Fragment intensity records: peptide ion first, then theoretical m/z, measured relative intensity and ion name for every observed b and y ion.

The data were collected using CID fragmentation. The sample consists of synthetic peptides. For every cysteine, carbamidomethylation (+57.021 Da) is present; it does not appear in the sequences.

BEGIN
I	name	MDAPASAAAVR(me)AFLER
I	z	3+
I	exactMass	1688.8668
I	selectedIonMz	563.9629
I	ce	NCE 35
No. | m/z (Th) | Height | Annotation
--- | --- | --- | ---
1 | 247.075 | 1300 | b2
2 | 318.112 | 1500 | b3
3 | 452.772 | 100 | y7++
4 | 486.202 | 100 | b5
5 | 488.290 | 100 | y8++
6 | 523.809 | 500 | y9++
7 | 559.327 | 200 | y10++
8 | 602.844 | 800 | y11++
9 | 638.362 | 1300 | y12++
10 | 686.888 | 10000 | y13++
11 | 722.407 | 6201 | y14++
12 | 779.920 | 4800 | y15++
END

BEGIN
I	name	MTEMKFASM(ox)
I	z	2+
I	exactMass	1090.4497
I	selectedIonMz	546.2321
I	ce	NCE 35
No. | m/z (Th) | Height | Annotation
--- | --- | --- | ---
1 | 166.053 | 800 | y1
2 | 233.095 | 3401 | b2
3 | 253.085 | 2300 | y2
4 | 324.122 | 400 | y3
5 | 362.138 | 1700 | b3
6 | 430.188 | 800 | y7++
7 | 463.709 | 800 | b8++
8 | 471.191 | 2500 | y4
9 | 480.712 | 2000 | y8++
10 | 493.179 | 1400 | b4
11 | 599.286 | 3201 | y5
12 | 621.273 | 700 | b5
13 | 730.326 | 4299 | y6
14 | 768.342 | 600 | b6
15 | 839.379 | 3601 | b7
16 | 859.369 | 10000 | y7
17 | 926.411 | 2300 | b8
18 | 960.417 | 2400 | y8
END

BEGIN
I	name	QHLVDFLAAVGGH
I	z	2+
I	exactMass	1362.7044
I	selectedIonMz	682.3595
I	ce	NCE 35
No. | m/z (Th) | Height | Annotation
--- | --- | --- | ---
1 | 213.098 | 600 | y2
2 | 266.125 | 1000 | b2
3 | 270.120 | 5498 | y3
4 | 312.677 | 200 | y7++
5 | 369.188 | 3301 | y4
6 | 370.690 | 600 | b6++
7 | 379.209 | 1600 | b3
8 | 386.211 | 200 | y8++
9 | 427.232 | 300 | b7++
10 | 440.225 | 4500 | y5
11 | 462.751 | 200 | b8++
12 | 478.277 | 600 | b4
13 | 493.259 | 600 | y10++
14 | 498.269 | 700 | b9++
15 | 511.262 | 5601 | y6
16 | 547.803 | 500 | b10++
17 | 549.801 | 500 | y11++
18 | 576.314 | 8799 | b11++
19 | 593.304 | 900 | b5
20 | 604.825 | 700 | b12++
21 | 618.330 | 2100 | y12++
22 | 624.346 | 4299 | y7
23 | 740.373 | 700 | b6
24 | 771.415 | 6099 | y8
25 | 853.457 | 900 | b7
26 | 886.442 | 10000 | y9
27 | 924.494 | 1300 | b8
28 | 985.510 | 6099 | y10
29 | 995.531 | 700 | b9
30 | 1094.599 | 1300 | b10
31 | 1098.594 | 5498 | y11
32 | 1151.621 | 500 | b11
33 | 1208.642 | 700 | b12
END

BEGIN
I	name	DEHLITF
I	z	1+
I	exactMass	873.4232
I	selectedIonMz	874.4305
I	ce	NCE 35
No. | m/z (Th) | Height | Annotation
--- | --- | --- | ---
1 | 267.134 | 100 | y2
2 | 380.218 | 300 | y3
3 | 382.136 | 2700 | b3
4 | 493.302 | 200 | y4
5 | 495.220 | 6299 | b4
6 | 608.304 | 10000 | b5
7 | 630.361 | 800 | y5
8 | 709.352 | 5801 | b6
9 | 759.404 | 500 | y6
END

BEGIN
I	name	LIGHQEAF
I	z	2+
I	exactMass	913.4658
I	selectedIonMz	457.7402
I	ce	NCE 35
No. | m/z (Th) | Height | Annotation
--- | --- | --- | ---
1 | 166.086 | 4800 | y1
2 | 227.175 | 1500 | b2
3 | 237.123 | 1400 | y2
4 | 339.682 | 200 | b6++
5 | 366.166 | 800 | y3
6 | 375.201 | 3701 | b7++
7 | 401.198 | 300 | y7++
8 | 421.256 | 500 | b4
9 | 494.225 | 300 | y4
10 | 549.314 | 400 | b5
11 | 678.357 | 2500 | b6
12 | 688.305 | 5898 | y6
13 | 749.394 | 10000 | b7
14 | 801.389 | 400 | y7
END

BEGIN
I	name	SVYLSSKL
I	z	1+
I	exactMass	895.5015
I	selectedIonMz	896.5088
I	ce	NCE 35
No. | m/z (Th) | Height | Annotation
--- | --- | --- | ---
1 | 260.197 | 600 | y2
2 | 347.229 | 2800 | y3
3 | 350.171 | 9399 | b3
4 | 434.261 | 6299 | y4
5 | 463.255 | 6602 | b4
6 | 547.345 | 5200 | y5
7 | 550.287 | 4299 | b5
8 | 637.319 | 3701 | b6
9 | 710.408 | 10000 | y6
10 | 765.414 | 3601 | b7
11 | 809.477 | 200 | y7
END

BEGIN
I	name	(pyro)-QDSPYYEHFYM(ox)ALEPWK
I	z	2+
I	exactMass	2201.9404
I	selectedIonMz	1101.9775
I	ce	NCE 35
No. | m/z (Th) | Height | Annotation
--- | --- | --- | ---
1 | 333.192 | 300 | y2
2 | 411.151 | 900 | b4
3 | 430.245 | 6401 | y3
4 | 559.287 | 1400 | y4
5 | 574.214 | 2000 | b5
6 | 575.727 | 600 | b9++
7 | 657.259 | 200 | b10++
8 | 669.321 | 800 | y10++
9 | 672.372 | 700 | y5
10 | 730.777 | 600 | b11++
11 | 733.842 | 100 | y11++
12 | 737.278 | 900 | b6
13 | 743.409 | 1200 | y6
14 | 766.295 | 300 | b12++
15 | 815.374 | 1100 | y12++
16 | 866.320 | 800 | b7
17 | 887.359 | 100 | b14++
18 | 890.444 | 1100 | y7
19 | 896.906 | 400 | y13++
20 | 945.432 | 3201 | y14++
21 | 988.948 | 10000 | y15++
22 | 1003.379 | 3301 | b8
23 | 1028.925 | 200 | b16++
24 | 1046.461 | 200 | y16++
25 | 1053.507 | 2600 | y8
26 | 1150.448 | 2400 | b9
27 | 1200.576 | 2800 | y9
28 | 1313.511 | 1801 | b10
29 | 1337.635 | 3701 | y10
30 | 1460.546 | 1300 | b11
31 | 1466.677 | 2000 | y11
32 | 1531.583 | 1100 | b12
33 | 1629.741 | 700 | y12
34 | 1644.667 | 1801 | b13
35 | 1773.710 | 5801 | b14
END